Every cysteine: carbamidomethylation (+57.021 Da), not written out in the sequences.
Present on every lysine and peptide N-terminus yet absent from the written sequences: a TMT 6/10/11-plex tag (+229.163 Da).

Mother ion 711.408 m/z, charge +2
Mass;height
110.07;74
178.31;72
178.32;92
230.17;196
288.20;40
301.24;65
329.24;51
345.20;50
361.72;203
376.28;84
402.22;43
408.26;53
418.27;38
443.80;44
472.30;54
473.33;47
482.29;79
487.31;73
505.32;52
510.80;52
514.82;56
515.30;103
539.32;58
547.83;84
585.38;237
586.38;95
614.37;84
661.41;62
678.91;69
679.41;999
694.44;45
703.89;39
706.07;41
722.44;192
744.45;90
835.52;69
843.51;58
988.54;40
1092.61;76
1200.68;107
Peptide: DGIVM[+15.9949]GVEK
Assignment confidence: 99%
Mods: oxidation on M5
Elemental formula: C56[13C]8H110N12[15N]2O19S
Cleavages seen: 7 of 8
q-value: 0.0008
From protein: Proteasome subunit alpha type-3 (PAG1, O23715)
Residues: 44-52
Taxon: Arabidopsis thaliana
Order taken from the database: G6-V7
Interpreted peaks: 230.17: tag ion | 345.20: b1 | 376.28: y1 | 402.22: b2 | 487.31: a3 | 505.32: y2 | 510.80: y7++ | 515.30: b3 | 539.32: y8++ | 586.38: y3-H2O | 614.37: b4 | 661.41: y4 | 679.41: p-CH4SO++ | 744.45: y5-CH4SO | 843.51: y6-CH4SO

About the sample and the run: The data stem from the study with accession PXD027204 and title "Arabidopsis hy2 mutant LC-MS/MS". Derived from Arabidopsis thaliana. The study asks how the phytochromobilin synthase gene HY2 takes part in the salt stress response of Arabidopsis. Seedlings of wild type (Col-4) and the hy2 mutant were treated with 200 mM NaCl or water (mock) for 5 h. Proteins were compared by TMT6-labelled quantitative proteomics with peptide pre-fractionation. The sample: strain: Col-4; material: seedlings; genotype: wild type; medium: half-strength Murashige and Skoog, 1% sucrose, agar; fraction: 5. The sample was digested using trypsin. Instrument: Orbitrap Fusion Lumos; fragmentation: HCD.